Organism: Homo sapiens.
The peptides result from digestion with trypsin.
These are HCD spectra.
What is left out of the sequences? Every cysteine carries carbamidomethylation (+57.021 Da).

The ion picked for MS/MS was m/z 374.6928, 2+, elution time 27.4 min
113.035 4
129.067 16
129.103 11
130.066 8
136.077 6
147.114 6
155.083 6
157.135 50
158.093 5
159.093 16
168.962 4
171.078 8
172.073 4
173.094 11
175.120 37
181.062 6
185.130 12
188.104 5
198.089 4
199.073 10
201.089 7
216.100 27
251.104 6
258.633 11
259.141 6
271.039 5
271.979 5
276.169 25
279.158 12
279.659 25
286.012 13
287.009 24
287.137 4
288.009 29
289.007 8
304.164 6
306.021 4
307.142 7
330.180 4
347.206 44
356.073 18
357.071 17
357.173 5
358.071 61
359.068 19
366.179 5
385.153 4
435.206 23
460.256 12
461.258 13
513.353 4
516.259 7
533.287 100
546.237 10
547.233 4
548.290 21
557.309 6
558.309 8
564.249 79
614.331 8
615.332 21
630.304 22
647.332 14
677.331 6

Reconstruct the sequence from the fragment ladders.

Precursor m/z 374.6928, charge 2+, neutral mass 747.371 Da.

y ladder (C-terminus first), start = water + proton (19.018):
y1 175.120: +156.102 = R
y2 276.169: +101.049 = T
y3 347.206: +71.037 = A
y4 533.287: +186.081 = W
y5 647.332: +114.045 = N
Remaining mass between the last y ion and MH+: 101.05 = T

The spectrum matches TNWATR, whose calculated mass is 747.366 Da.

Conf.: firm
Peak labels: y1 = 175.120, y2 = 276.169, y3 = 347.206, y4 = 533.287, y5 = 647.332, b2 = 216.100, y1-NH3 = 158.093, y2-NH3 = 259.141, y3-NH3 = 330.180, y4-NH3 = 516.259, y4-NH3(2+) = 258.633, y5-NH3 = 630.304, b2-H2O = 198.089, b2-NH3 = 199.073, b3-NH3 = 385.153, a2 = 188.104, prec-NH3(2+) = 366.179, Imm-W = 159.093